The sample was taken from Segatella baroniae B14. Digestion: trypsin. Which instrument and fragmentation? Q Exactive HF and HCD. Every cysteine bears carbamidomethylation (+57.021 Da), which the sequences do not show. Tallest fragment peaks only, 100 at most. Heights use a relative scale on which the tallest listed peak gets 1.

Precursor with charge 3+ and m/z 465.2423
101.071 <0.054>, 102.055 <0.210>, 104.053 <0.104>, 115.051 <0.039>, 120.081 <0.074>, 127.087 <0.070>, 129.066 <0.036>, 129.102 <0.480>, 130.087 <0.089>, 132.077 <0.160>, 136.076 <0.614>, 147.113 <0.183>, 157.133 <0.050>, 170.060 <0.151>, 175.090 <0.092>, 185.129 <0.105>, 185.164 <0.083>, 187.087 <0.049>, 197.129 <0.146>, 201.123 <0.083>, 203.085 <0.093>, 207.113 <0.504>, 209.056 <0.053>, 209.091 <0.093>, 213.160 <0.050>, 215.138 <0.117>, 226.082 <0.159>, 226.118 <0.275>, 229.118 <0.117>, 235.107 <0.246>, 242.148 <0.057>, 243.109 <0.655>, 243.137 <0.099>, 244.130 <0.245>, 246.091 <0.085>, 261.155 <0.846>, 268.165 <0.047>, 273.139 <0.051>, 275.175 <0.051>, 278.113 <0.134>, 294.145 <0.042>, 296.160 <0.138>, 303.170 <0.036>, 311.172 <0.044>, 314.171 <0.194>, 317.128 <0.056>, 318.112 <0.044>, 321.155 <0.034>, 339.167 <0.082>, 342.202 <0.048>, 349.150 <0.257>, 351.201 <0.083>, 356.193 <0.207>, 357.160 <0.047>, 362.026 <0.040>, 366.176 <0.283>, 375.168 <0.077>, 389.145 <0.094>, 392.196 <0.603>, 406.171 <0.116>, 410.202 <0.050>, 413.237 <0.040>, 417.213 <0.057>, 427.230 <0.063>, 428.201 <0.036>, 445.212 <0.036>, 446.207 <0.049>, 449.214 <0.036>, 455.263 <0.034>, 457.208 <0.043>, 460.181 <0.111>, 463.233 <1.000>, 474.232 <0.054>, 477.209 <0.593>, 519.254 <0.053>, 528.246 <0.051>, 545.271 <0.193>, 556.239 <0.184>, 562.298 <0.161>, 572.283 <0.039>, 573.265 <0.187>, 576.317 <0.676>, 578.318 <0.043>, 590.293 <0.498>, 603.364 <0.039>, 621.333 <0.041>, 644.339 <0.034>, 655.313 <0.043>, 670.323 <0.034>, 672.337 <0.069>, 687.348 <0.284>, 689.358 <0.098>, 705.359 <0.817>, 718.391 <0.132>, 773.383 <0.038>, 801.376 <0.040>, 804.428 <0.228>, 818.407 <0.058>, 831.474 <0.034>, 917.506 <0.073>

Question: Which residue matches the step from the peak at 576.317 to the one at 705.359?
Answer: Peak-to-peak difference 129.042; matches glutamate (E), residue mass 129.043.

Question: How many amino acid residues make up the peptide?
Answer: It contains 12 residues.

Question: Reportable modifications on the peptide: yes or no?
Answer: No, nothing to report.

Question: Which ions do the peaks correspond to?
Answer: [(101.071, "Imm-Q"), (102.055, "Imm-E"), (104.053, "Imm-M"), (129.102, "y_1-H2O+"), (130.087, "y_1-NH3+"), (136.076, "Imm-Y"), (147.113, "y_1+"), (157.133, "int LA-CO"), (175.090, "int AM-CO"), (185.129, "int LA"), (185.164, "int LV-CO"), (201.123, "int VE-CO"), (203.085, "int AM"), (207.113, "a_2+"), (213.160, "int LV"), (229.118, "int VE"), (235.107, "b_2+"), (242.148, "int QL"), (243.109, "int NQ"), (244.130, "y_2-NH3+"), (246.091, "int MN"), (261.155, "y_2+"), (278.113, "int YN"), (296.160, "int ELA-H2O"), (314.171, "int ELA"), (317.128, "int AMN"), (321.155, "a_3+"), (342.202, "int LVE"), (349.150, "b_3+"), (356.193, "int NQL"), (375.168, "y_3-NH3+"), (392.196, "y_3+"), (406.171, "int YNQ"), (413.237, "int VELA"), (445.212, "int ELAM"), (446.207, "y_4-NH3+"), (449.214, "a_4+"), (455.263, "int NQLV"), (460.181, "b_4-NH3+"), (463.233, "y_4+"), (477.209, "b_4+"), (519.254, "int YNQL"), (562.298, "a_5+"), (572.283, "b_5-H2O+"), (573.265, "b_5-NH3+"), (576.317, "y_5+"), (590.293, "b_5+"), (672.337, "b_6-NH3+"), (687.348, "y_6-H2O+"), (689.358, "b_6+"), (705.359, "y_6+"), (801.376, "b_7-NH3+"), (804.428, "y_7+"), (818.407, "b_7+"), (917.506, "y_8+")]

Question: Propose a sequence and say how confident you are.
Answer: AYNQLVELAMNK (0.99)

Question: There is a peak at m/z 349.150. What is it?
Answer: m/z 349.150 is assigned as b_3+, that is, the first 3 residues (AYN), charge 1+.

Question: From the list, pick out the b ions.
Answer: b2, b3, b4, b5, b6 and b7.

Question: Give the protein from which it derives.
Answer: Putative tetratricopeptide repeat domain protein (PBR_1916, D8DZ11), residues 53 to 64.

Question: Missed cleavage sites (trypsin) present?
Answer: No missed sites.